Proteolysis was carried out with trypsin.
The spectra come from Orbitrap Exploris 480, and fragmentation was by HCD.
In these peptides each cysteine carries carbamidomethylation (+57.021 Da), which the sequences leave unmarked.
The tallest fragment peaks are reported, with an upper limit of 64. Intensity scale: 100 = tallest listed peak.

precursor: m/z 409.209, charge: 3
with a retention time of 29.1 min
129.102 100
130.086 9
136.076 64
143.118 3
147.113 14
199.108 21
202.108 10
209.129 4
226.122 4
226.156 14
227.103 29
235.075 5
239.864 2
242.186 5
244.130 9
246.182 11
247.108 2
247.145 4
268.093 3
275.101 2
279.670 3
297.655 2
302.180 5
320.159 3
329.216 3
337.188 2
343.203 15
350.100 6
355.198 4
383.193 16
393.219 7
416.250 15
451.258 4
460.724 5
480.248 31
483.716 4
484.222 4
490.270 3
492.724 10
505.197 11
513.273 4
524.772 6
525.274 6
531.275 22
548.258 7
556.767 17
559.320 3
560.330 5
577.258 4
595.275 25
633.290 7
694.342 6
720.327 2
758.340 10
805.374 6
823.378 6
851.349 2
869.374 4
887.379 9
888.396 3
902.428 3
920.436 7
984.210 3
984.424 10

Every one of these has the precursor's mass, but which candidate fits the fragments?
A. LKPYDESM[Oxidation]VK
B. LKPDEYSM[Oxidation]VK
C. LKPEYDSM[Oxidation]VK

C, sequence LKPEYDSM[Oxidation]VK. How many b and y ions does each candidate match? 9 for A, 9 for B and 11 for C.

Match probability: 0.99
Peak annotations: 129.102: y1-H2O; 130.086: y1-NH3; 136.076: Imm-Y; 147.113: y1; 242.186: b2; 246.182: y2; 329.216: y3-CH4SO; 337.188: int. KPE-H2O; 350.100: int. DSM[Oxidation]; 355.198: int. KPE; 393.219: y3; 416.250: y4-CH4SO; 451.258: b4-NH3; 460.724: y8-CH4SO++; 480.248: y4; 483.716: y8-H2O++; 484.222: y8-H2O++ 13C; 492.724: y8++; 505.197: int. PEYD; 524.772: y9-CH4SO++; 525.274: y9-CH4SO++ 13C; 531.275: y5-CH4SO; 548.258: y9-NH3++; 556.767: y9++; 577.258: y5-H2O; 595.275: y5; 694.342: y6-CH4SO; 758.340: y6; 823.378: y7-CH4SO; 869.374: y7-H2O; 887.379: y7; 920.436: y8-CH4SO; 984.424: y8